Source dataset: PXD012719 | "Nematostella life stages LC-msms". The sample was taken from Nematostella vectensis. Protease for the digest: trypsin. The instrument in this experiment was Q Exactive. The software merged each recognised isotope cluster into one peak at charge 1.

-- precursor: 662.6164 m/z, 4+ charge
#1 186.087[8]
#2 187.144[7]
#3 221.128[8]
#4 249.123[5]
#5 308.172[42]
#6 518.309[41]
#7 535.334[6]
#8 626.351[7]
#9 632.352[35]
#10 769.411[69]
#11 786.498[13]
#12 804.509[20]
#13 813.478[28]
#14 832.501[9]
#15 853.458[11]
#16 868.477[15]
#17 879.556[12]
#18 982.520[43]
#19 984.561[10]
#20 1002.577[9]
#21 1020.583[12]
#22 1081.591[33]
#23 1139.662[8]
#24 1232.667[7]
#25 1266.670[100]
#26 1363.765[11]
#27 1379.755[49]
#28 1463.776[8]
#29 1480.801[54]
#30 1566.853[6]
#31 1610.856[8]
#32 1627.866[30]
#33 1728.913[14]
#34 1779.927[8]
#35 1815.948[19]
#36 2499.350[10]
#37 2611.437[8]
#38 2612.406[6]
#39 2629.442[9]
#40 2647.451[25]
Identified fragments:
ion	m/z
internal-GQ	186.09
internal-TF-CO	221.13
internal-TF	249.12
b2	308.17
y4	518.31
b4	535.33
y5	632.35
y6	769.41
a7	804.51
b7	832.50
y7	868.48
y8	982.52
b9-H2O	1002.58
b9	1020.58
y9	1081.59
y11	1266.67
b12-H2O	1363.77
y12	1379.76
y13-NH3	1463.78
y13	1480.80
b14	1566.85
y14-NH3	1610.86
y14	1627.87
y15	1728.91
y16	1815.95
prec	2647.45
Peptide candidates:
* LH(+57.02)VKPSISTFTLGQVNVHNPFVR (confidence 50%)
* (+57.02)-LHVKPSISTFTLGQVNVHNPFVR (confidence 20%)